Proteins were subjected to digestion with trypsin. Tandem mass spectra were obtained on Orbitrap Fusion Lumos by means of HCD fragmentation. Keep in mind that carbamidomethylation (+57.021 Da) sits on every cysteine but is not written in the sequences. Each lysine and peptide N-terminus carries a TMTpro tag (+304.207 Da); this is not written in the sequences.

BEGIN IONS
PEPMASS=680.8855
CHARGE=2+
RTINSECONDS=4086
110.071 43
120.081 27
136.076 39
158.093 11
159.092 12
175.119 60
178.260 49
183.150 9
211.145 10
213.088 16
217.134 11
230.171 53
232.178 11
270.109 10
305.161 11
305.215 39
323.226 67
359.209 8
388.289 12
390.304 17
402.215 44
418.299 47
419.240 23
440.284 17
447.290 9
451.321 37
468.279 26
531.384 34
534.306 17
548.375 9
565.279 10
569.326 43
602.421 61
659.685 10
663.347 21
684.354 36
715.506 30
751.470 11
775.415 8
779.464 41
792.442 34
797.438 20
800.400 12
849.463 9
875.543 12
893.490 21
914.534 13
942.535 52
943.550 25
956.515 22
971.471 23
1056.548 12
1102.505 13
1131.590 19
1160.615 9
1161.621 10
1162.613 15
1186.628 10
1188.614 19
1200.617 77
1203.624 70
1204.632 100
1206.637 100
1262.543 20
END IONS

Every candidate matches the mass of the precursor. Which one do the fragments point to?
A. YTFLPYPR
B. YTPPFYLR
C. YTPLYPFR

Best fit: C
Matched b and y fragment ions: 6 for A, 6 for B and 8 for C.

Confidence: confident, 99%
Identified fragments: y1 (175.119), b5 (942.535), y3-NH3 (402.215), b2 (569.326), b4 (779.464), Imm-Y (136.076), intact tag (305.215), y6 (792.442), Imm-F (120.081), b1 (468.279), y3 (419.240), y7 (893.490), a1 (440.284), a5 (914.534), a4 (751.470), y2-NH3 (305.161), y1-NH3 (158.093), y4-NH3 (565.279), y6-NH3 (775.415)